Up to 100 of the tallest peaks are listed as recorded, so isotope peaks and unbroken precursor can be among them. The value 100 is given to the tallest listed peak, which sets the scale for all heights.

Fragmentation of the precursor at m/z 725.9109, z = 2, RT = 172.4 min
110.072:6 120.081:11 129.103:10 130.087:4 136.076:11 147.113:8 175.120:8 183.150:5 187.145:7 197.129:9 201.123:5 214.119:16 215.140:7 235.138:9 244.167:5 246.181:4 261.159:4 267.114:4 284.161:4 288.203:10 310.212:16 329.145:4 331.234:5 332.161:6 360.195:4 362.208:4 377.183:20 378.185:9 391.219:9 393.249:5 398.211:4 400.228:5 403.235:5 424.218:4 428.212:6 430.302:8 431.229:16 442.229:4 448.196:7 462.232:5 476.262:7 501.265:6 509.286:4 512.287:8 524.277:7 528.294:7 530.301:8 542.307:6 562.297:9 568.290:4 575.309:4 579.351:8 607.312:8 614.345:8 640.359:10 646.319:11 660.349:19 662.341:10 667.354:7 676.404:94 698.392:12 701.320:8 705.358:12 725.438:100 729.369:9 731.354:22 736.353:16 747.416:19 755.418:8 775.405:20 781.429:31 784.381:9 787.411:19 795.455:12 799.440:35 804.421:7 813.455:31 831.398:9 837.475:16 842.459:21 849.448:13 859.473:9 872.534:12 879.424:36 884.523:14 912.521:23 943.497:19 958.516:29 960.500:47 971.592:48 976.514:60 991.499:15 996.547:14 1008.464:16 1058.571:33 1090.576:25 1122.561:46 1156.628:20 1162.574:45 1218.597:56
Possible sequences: {"LTLFYHPSVFVK": "firm, 99%"}
PTMs: none
Molecular formula: C73H107N15O16
Mass error: +3.6 ppm
Cleavages seen: 9 of 11
Ions assigned: 110.072 is Imm-H, 120.081 is Imm-F, 129.103 is y1-H2O, 130.087 is y1-NH3, 136.076 is Imm-Y, 147.113 is y1, 187.145 is a2, 197.129 is b2-H2O, 215.140 is b2, 246.181 is y2, 284.161 is internal PSV, 310.212 is b3-H2O, 362.208 is internal TLF, 393.249 is y3, 431.229 is internal PSVF, 448.196 is internal FYH, 530.301 is internal PSVFV, 562.297 is y9++, 579.351 is y5, 660.349 is y11-H2O++, 676.404 is y6, 747.416 is a6, 775.405 is b6, 795.455 is y7-H2O, 813.455 is y7, 958.516 is y8-H2O, 976.514 is y8, 1058.571 is b9

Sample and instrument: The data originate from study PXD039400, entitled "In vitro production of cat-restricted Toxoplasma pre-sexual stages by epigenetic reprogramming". Organisms in this study: Homo sapiens and Toxoplasma gondii RH. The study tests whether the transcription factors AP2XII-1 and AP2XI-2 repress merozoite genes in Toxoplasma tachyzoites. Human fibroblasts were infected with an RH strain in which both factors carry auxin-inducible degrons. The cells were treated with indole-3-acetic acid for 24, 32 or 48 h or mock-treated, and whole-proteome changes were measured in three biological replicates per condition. Sample conditions: strain: RH AP2XII-1 mAID / AP2XI-2 mAID; material: infected human foreskin fibroblast cells; genotype: AP2XII-1 and AP2XI-2 conditional double knockdown (auxin-inducible degron); treatment: indole-3-acetic acid (AP2 depletion); time: 48 h; medium: DMEM with 10% fetal bovine serum. Peptides were produced with trypsin as the protease. Instrument used: Q Exactive HF.